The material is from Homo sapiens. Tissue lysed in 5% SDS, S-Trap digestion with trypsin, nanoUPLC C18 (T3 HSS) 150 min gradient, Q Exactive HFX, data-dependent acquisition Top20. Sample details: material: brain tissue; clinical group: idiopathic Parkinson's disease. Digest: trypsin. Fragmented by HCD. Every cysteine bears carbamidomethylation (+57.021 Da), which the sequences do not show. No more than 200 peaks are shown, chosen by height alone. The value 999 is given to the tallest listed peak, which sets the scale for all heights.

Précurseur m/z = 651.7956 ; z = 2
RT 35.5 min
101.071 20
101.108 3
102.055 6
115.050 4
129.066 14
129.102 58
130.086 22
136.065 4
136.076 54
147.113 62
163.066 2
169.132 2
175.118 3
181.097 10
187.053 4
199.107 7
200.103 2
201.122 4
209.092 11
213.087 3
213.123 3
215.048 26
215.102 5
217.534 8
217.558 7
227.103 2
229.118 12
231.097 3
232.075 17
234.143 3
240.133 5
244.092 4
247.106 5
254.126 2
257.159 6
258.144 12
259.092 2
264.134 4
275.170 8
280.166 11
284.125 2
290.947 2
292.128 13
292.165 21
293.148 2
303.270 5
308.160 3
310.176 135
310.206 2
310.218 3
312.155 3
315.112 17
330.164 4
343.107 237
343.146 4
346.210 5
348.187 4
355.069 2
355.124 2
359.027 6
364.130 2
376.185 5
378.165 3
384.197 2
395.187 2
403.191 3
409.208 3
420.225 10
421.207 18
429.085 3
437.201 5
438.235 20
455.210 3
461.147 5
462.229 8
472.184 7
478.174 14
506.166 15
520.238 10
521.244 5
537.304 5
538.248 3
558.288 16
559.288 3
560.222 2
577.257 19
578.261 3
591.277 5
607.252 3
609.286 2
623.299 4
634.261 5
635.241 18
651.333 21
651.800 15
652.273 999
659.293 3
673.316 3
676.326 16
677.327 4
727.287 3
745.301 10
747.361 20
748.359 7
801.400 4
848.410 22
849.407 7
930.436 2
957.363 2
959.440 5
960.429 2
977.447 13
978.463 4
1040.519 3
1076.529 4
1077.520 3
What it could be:
- GGEEEKDPDAQK | fairly confident, 90%
Modifications: none
Molecular formula: C52H83N15O24
Monoisotopic mass: 1301.5735 Da
Mass error: +2.4 ppm
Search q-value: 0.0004
Order taken from the database: P8-D9
What each peak is: immonium Q at 101.071, immonium K at 101.108, immonium E at 102.055, b2 at 115.050, y1-H2O at 129.102, y1-NH3 at 130.086, y1 at 147.113, b3 at 244.092, y2-H2O at 257.159, y2-NH3 at 258.144, y2 at 275.170, y3 at 346.210, b4-H2O at 355.124, y5 at 558.288, y5 13C at 559.288, y6 at 673.316, b7-H2O at 727.287, b7 at 745.301, y7 at 801.400, y8 at 930.436, b9 at 957.363